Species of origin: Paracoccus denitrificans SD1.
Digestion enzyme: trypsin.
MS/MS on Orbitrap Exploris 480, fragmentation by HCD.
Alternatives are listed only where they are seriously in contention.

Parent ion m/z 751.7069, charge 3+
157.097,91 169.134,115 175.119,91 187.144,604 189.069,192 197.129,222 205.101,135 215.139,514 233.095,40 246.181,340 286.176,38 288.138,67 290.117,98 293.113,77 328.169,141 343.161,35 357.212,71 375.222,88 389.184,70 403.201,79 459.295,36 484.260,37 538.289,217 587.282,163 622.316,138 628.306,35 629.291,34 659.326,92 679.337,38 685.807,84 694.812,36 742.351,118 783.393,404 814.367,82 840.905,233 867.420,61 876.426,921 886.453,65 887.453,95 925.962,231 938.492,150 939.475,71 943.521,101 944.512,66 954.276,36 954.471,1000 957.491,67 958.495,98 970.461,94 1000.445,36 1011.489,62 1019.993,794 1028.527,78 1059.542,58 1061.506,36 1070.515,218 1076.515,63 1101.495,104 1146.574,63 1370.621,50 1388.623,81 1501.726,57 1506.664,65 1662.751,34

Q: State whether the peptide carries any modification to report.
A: None.

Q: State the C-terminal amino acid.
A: Lysine [K].

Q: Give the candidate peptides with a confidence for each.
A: LTMGVADGRVEADGETIYEVK, confident, 99%

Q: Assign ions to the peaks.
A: 954.47 is y18(2+) | 876.43 is y16(2+) | 1019.99 is y19(2+) | 187.14 is a2 | 215.14 is b2 | 783.39 is y14(2+) | 246.18 is y2 | 840.91 is y15(2+) | 925.96 is y17(2+) | 197.13 is b2-H2O | 1070.52 is y20(2+) | 538.29 is y4 | 189.07 is internal-MG | 938.49 is y8 | 328.17 is b3-H2O | 205.10 is internal-TM-CO | 742.35 is b15-H2O(2+) | 290.12 is internal-TMG | 157.10 is internal-GV | 375.22 is y3 | 403.20 is b4 | 293.11 is internal-YE | 357.21 is y3-H2O | 389.18 is internal-TMGV | 288.14 is internal-MGV | 867.42 is y16-H2O(2+) | 233.10 is internal-TM | 484.26 is b5-H2O | 1061.51 is y20-H2O(2+) | 343.16 is internal-GVAD

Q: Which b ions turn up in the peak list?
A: b2 and b4.

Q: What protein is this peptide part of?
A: 3-hydroxyacyl-[acyl-carrier-protein] dehydratase FabA (Pden_1649, A1B2K2), residues 140 to 160.

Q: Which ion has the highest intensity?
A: You are looking at y18(2+) at m/z 954.471, which corresponds to the last 18 residues (GVADGRVEADGETIYEVK), charge 2+.